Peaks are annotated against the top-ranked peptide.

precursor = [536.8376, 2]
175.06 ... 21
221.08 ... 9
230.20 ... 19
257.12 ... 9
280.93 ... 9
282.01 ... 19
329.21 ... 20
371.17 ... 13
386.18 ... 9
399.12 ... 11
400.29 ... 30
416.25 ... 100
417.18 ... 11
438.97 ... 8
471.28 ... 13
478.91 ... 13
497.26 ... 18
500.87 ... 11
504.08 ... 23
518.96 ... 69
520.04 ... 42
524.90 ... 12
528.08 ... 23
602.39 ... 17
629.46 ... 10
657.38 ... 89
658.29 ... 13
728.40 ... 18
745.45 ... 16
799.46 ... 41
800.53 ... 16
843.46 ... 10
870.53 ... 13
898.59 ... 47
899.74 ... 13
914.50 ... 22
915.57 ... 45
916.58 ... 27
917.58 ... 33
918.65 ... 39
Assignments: 175.06 = y1, 416.25 = y4, 602.39 = y6, 471.28 = b2, 657.38 = b4, 329.21 = b4 2+, 728.40 = b5, 799.46 = b6, 400.29 = b6 2+, 898.59 = b7, 257.12 = y2-NH3, 870.53 = a7, 528.08 = p-H2O 2+, 417.18 = y4 M+1, 658.29 = b4 M+1, 800.53 = b6 M+1, 899.74 = b7 M+1
Best candidate: K[+229.1629]LGEAAVR (75%)
Observed mass: 1071.661 Da

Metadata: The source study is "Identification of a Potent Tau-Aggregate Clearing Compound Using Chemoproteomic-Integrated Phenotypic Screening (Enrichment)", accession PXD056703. Biological source: Homo sapiens. Recorded for this sample: strain: SH-SY5Y; material: cell lysate; extract: streptavidin enrichment of probe-labelled proteins. The enzyme used for digestion was trypsin. Fragmentation by CID; spectra measured on Orbitrap Fusion Lumos. Fragments were measured at unit resolution, so match them within 0.5 m/z.